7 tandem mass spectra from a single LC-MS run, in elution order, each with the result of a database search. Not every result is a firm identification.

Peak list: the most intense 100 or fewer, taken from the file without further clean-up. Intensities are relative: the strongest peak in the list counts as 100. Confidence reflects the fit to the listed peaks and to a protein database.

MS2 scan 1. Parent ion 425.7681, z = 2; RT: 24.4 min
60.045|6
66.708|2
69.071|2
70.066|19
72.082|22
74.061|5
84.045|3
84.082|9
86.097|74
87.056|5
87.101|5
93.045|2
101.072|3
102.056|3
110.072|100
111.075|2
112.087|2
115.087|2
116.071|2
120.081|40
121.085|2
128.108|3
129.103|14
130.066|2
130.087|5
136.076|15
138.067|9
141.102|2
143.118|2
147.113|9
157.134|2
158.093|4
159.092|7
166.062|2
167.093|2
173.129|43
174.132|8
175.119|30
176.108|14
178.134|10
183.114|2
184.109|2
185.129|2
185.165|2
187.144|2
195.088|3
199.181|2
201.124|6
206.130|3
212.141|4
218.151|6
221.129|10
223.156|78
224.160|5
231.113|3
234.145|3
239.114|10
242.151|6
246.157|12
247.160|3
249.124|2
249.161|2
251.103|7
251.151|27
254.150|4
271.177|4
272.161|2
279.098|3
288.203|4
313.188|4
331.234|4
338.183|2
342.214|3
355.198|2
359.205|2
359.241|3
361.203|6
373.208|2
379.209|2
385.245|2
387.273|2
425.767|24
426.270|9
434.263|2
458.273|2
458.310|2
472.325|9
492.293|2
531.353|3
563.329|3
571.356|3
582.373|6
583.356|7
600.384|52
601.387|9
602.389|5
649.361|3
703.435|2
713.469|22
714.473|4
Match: no confident match

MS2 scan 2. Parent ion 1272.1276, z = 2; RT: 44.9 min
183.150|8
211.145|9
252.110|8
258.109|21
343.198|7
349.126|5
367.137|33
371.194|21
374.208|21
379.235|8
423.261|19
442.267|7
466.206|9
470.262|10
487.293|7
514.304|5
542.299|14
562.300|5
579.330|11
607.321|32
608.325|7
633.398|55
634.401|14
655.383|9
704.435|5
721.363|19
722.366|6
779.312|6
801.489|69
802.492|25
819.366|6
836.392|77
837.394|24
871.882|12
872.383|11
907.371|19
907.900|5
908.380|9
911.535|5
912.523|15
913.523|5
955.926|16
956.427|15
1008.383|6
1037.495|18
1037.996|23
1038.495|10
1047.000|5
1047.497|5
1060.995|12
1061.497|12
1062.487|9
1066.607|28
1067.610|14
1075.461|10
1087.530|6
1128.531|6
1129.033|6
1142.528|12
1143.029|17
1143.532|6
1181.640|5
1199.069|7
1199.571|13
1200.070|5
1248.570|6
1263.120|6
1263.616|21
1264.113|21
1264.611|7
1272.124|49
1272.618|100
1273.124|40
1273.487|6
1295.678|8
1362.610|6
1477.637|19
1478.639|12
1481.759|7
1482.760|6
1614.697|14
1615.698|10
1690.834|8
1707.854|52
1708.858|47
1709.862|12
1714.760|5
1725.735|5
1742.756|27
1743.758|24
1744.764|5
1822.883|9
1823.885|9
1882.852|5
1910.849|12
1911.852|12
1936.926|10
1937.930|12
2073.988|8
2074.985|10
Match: unknown

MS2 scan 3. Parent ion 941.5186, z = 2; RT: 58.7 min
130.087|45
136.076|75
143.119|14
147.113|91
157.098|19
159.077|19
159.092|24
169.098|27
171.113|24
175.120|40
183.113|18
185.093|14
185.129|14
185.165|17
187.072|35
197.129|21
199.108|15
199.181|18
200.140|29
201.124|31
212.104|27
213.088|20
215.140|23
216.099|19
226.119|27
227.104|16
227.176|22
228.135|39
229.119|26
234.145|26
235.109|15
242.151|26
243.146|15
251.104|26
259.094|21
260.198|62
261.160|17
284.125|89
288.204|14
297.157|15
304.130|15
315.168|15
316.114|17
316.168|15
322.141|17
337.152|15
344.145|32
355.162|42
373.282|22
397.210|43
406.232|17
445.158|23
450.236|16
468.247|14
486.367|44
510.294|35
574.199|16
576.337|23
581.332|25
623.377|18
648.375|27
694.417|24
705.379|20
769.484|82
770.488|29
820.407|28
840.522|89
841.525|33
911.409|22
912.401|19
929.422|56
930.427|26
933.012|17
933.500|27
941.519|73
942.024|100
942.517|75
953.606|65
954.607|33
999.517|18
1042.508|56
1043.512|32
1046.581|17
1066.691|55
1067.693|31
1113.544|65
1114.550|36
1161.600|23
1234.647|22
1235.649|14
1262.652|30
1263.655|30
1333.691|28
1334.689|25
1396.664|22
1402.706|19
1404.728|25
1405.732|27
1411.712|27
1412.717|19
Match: not identified

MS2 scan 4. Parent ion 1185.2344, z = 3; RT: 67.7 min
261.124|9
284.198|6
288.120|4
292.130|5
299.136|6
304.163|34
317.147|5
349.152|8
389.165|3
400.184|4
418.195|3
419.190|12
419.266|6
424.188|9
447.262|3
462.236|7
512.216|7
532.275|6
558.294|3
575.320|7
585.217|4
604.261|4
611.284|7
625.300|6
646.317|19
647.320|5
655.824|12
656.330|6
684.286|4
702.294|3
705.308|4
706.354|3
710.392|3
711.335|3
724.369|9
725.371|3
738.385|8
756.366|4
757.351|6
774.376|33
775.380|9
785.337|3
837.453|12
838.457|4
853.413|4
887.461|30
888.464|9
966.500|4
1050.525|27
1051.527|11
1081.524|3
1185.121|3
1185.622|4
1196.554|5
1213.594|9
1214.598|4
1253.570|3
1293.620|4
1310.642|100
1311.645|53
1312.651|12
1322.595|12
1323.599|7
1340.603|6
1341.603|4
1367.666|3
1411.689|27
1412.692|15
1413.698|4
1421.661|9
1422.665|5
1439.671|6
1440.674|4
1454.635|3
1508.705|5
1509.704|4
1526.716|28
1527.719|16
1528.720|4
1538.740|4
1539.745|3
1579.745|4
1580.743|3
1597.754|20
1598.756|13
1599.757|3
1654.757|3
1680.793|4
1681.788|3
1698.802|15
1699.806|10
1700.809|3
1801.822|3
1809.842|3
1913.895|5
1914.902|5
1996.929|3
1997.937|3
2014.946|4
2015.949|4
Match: IIGYQYVEDDGSVVTSQTADTPYYIQNLDER via the M+1 peak
How sure: 0.99
Not ruled out: n/a
Ion assignments: 261.124 is int(PY), 284.198 is b3, 288.120 is int(TAD), 292.130 is int(YQ), 299.136 is int(TSQ-H2O), 304.163 is y2, 317.147 is int(TSQ), 349.152 is int(GYQ), 389.165 is int(TADT), 418.195 is int(TSQT), 419.190 is y3, 419.266 is a4, 424.188 is int(PYY), 447.262 is b4, 462.236 is int(IGYQ), 512.216 is int(GYQY), 532.275 is y4, 558.294 is b5-NH3, 575.320 is b5, 646.317 is y5, 647.320 is y5 iso1, 655.824 is y10(2+), 656.330 is y10(2+) iso1, 706.354 is y11(2+), 710.392 is a6, 738.385 is b6, 756.366 is y6-H2O, 757.351 is y6-NH3, 774.376 is y6, 775.380 is y6 iso1, 837.453 is b7, 838.457 is b7 iso1, 887.461 is y7, 888.464 is y7 iso1, 966.500 is b8, 1050.525 is y8, 1051.527 is y8 iso1, 1081.524 is b9, 1196.554 is b10, 1213.594 is y9, 1214.598 is y9 iso1, 1253.570 is b11, 1293.620 is y10-NH3, 1310.642 is y10, 1311.645 is y10 iso1, 1312.651 is y10 iso2, 1322.595 is b12-H2O, 1323.599 is b12-H2O iso1, 1340.603 is b12, 1341.603 is b12 iso1, 1411.689 is y11, 1412.692 is y11 iso1, 1413.698 is y11 iso2, 1421.661 is b13-H2O, 1422.665 is b13-H2O iso1, 1439.671 is b13, 1440.674 is b13 iso1, 1508.705 is y12-H2O, 1509.704 is y12-H2O iso1, 1526.716 is y12, 1527.719 is y12 iso1, 1528.720 is y12 iso2, 1538.740 is b14, 1539.745 is b14 iso1, 1579.745 is y13-H2O, 1580.743 is y13-H2O iso1, 1597.754 is y13, 1598.756 is y13 iso1, 1599.757 is y13 iso2, 1654.757 is y29-H2O(2+), 1680.793 is y14-H2O, 1681.788 is y14-H2O iso1, 1698.802 is y14, 1699.806 is y14 iso1, 1700.809 is y14 iso2, 1809.842 is y15-NH3, 1913.895 is y16, 1914.902 is y16 iso1, 1996.929 is y17-H2O, 1997.937 is y17-H2O iso1, 2014.946 is y17, 2015.949 is y17 iso1

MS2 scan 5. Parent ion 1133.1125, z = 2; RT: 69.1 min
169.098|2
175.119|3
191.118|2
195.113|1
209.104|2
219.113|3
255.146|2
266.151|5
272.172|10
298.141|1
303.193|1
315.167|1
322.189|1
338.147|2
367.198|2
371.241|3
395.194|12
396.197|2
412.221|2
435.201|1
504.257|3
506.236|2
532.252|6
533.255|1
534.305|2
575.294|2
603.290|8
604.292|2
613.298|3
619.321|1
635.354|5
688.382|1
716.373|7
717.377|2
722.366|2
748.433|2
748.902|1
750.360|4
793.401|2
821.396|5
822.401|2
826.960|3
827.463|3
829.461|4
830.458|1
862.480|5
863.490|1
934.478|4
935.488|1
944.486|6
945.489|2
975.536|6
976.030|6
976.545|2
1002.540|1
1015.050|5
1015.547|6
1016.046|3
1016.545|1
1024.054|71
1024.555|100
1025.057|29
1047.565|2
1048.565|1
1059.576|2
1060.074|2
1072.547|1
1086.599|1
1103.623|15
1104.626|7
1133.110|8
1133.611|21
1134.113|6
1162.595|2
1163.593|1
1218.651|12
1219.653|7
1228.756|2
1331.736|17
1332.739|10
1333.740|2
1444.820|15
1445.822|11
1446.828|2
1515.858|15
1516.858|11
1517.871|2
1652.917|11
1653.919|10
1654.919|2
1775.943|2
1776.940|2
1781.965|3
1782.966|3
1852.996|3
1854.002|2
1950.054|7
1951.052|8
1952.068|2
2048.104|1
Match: FPPPAEHAVVDQLNLTYVPR via the M+2 peak
How sure: 0.90
Not ruled out: n/a
Ion assignments: 175.119 is y1, 255.146 is y2-NH3, 272.172 is y2, 371.241 is y3, 534.305 is y4, 635.354 is y5, 748.433 is y6, 862.480 is y7, 863.490 is y7 iso1, 1086.599 is y9-NH3, 1103.623 is y9, 1104.626 is y9 iso1, 1218.651 is y10, 1219.653 is y10 iso1

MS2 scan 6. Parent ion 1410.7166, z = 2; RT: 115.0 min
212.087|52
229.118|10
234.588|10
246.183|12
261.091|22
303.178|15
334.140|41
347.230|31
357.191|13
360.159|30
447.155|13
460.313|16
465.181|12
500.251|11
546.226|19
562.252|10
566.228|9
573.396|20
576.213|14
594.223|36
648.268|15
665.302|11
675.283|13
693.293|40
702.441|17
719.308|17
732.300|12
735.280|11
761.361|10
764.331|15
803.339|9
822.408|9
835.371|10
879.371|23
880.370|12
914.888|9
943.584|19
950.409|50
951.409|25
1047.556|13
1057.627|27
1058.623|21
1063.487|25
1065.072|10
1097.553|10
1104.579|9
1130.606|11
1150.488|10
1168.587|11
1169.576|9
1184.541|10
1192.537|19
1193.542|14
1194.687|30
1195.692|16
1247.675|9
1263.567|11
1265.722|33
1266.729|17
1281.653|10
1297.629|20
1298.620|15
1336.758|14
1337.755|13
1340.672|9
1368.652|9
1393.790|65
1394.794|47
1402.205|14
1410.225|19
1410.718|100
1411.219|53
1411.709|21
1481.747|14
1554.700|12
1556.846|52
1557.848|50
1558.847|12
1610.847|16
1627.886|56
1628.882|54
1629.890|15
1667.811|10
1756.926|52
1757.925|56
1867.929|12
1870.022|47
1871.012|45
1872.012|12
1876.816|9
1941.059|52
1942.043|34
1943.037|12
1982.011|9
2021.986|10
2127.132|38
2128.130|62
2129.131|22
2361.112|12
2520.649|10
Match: FGEMEVWALEAYGAAHNLQELLTVK via the M+1 peak
How sure: 0.99
Not ruled out: n/a
Ion assignments: 229.118 is int(EV), 246.183 is y2, 261.091 is int(EM), 334.140 is b3, 347.230 is y3, 357.191 is int(VWA), 360.159 is int(MEV), 447.155 is int(GEME), 460.313 is y4, 465.181 is b4, 500.251 is int(WALE), 566.228 is a5, 573.396 is y5, 576.213 is b5-H2O, 594.223 is b5, 665.302 is a6, 675.283 is b6-H2O, 693.293 is b6, 702.441 is y6, 879.371 is b7, 880.370 is b7 iso1, 943.584 is y8, 950.409 is b8, 951.409 is b8 iso1, 1057.627 is y9, 1058.623 is y9 iso1, 1063.487 is b9, 1192.537 is b10, 1193.542 is b10 iso1, 1194.687 is y10, 1195.692 is y10 iso1, 1263.567 is b11, 1265.722 is y11, 1266.729 is y11 iso1, 1336.758 is y12, 1337.755 is y12 iso1, 1393.790 is y13, 1394.794 is y13 iso1, 1554.700 is b14, 1556.846 is y14, 1557.848 is y14 iso1, 1558.847 is y14 iso2, 1610.847 is y15-NH3, 1627.886 is y15, 1628.882 is y15 iso1, 1629.890 is y15 iso2, 1756.926 is y16, 1757.925 is y16 iso1, 1870.022 is y17, 1871.012 is y17 iso1, 1872.012 is y17 iso2, 1941.059 is y18, 2127.132 is y19, 2128.130 is y19 iso1, 2129.131 is y19 iso2

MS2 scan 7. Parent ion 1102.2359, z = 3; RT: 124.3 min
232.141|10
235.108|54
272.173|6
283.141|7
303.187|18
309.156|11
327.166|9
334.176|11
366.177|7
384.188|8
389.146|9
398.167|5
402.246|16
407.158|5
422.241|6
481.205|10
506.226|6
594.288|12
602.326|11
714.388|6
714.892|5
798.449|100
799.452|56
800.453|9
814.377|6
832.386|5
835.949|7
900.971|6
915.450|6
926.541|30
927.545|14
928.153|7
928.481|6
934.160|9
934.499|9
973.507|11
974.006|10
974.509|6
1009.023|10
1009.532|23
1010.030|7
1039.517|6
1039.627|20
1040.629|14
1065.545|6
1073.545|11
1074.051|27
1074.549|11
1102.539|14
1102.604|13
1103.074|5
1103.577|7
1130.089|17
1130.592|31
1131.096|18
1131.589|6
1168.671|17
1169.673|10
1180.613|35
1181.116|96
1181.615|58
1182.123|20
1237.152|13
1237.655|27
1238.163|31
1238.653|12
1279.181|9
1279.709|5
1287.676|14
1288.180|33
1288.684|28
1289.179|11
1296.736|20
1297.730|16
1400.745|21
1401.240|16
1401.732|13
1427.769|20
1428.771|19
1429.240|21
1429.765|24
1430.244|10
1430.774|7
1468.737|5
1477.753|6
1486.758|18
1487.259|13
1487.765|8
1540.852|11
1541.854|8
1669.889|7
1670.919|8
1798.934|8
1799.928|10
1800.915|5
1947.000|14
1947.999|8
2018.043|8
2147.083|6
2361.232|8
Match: SFVDGPQTITLEAFEELMNE[Methyl]LKPVAEAVGR
How sure: 0.45
Not ruled out: n/a
Ion assignments: 232.141 is y2, 235.108 is b2, 283.141 is int(GPQ), 309.156 is int(PQT-H2O), 327.166 is int(PQT), 334.176 is b3, 384.188 is int(GPQT), 398.167 is int(DGPQ), 402.246 is y4, 506.226 is b5, 602.326 is y6, 714.388 is y13(2+), 714.892 is y13(2+) iso1, 798.449 is y8, 799.452 is y8 iso1, 800.453 is y8 iso2, 814.377 is b8-H2O, 832.386 is b8, 926.541 is y9, 927.545 is y9 iso1, 973.507 is y17(2+), 974.006 is y17(2+) iso1, 974.509 is y17(2+) iso2, 1009.023 is y18(2+), 1009.532 is y18(2+) iso1, 1010.030 is y18(2+) iso2, 1039.627 is y10, 1040.629 is y10 iso1, 1073.545 is y19(2+), 1074.051 is y19(2+) iso1, 1074.549 is y19(2+) iso2, 1130.089 is y20(2+), 1130.592 is y20(2+) iso1, 1131.096 is y20(2+) iso2, 1131.589 is y20(2+) iso3, 1180.613 is y21(2+), 1181.116 is y21(2+) iso1, 1181.615 is y21(2+) iso2, 1182.123 is y21(2+) iso3, 1237.152 is y22(2+), 1237.655 is y22(2+) iso1, 1238.163 is y22(2+) iso2, 1279.709 is y12-NH3, 1287.676 is y23(2+), 1288.180 is y23(2+) iso1, 1288.684 is y23(2+) iso2, 1289.179 is y23(2+) iso3, 1296.736 is y12, 1297.730 is y12 iso1, 1427.769 is y13, 1428.771 is y13 iso1, 1429.765 is y13 iso2, 1430.774 is y13 iso3, 1477.753 is y27-NH3(2+), 1540.852 is y14, 1541.854 is y14 iso1, 1669.889 is y15, 1798.934 is y16, 1799.928 is y16 iso1

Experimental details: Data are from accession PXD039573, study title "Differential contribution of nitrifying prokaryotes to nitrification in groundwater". The sample: material: groundwater filter biomass (0.2 µm); setting: karstic carbonate rock aquifer groundwater; extract: phenol-chloroform protein extract, in-gel tryptic digest. Enzyme used for proteolysis: trypsin. The instrument in this experiment was Q Exactive HF; ions were fragmented by HCD.